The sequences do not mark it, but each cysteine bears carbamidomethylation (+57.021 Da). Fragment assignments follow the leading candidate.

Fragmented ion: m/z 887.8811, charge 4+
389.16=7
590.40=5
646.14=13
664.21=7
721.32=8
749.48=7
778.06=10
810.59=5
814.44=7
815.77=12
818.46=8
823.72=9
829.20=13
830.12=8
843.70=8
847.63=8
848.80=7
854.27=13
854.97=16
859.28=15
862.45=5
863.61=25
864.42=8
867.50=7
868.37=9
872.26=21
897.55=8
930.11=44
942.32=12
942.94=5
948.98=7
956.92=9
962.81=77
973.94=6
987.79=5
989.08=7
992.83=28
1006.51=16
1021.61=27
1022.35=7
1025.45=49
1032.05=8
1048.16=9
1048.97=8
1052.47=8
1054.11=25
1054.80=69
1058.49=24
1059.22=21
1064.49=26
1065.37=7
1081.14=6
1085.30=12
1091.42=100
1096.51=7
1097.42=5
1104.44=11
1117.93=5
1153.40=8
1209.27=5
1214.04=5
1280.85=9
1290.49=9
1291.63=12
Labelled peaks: 590.40 -> y(5) | 868.37 -> y(7) +YD | 1064.49 -> y(9) +PV | 1290.49 -> y(11) +PE | 778.06 -> y(13)^2 +PS(+79.97) | 1032.05 -> y(17)^2 | 815.77 -> y(20)^3 +RPE | 1280.85 -> y(21)^2 +D | 854.27 -> y(21)^3 | 962.81 -> y(24)^3 +PLD | 389.16 -> b(3) +M(+15.99)LQ | 664.21 -> b(6) +SGM | 1104.44 -> b(10) | 1291.63 -> b(22)^2 | 1214.04 -> y(20)-H2O^2 | 948.98 -> b(17)-H3PO4^2 | 989.08 -> b(17)-H2O^2 | 1081.14 -> b(19)-H3PO4^2 | 646.14 -> y(11)^2 or b(6)-H2O | 930.11 -> y(23)^3 or y(24)-H3PO4^3 | 1025.45 -> y(26)^3 or b(26)^3 | 863.61 -> precursor-H3PO4^4 | 1065.37 -> y(9) isotope
Top candidate: M(+15.99)LQSGMPLDDRPEGQRS(+79.97)PS(+79.97)PEPVYDNMGIR
Match confidence: 55%
Runners-up: MLQSGM(+15.99)PLDDRPEGQRS(+79.97)PS(+79.97)PEPVYDNMGIR 35%

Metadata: Origin (species): Arabidopsis thaliana. Sample conditions: material: guard cell protoplasts; extract: phosphopeptides (HAMMOC enrichment). Cleaved with trypsin. The mass spectrometer used for acquisition was LTQ Orbitrap. Fragments were measured at unit resolution, so match them within 0.5 m/z.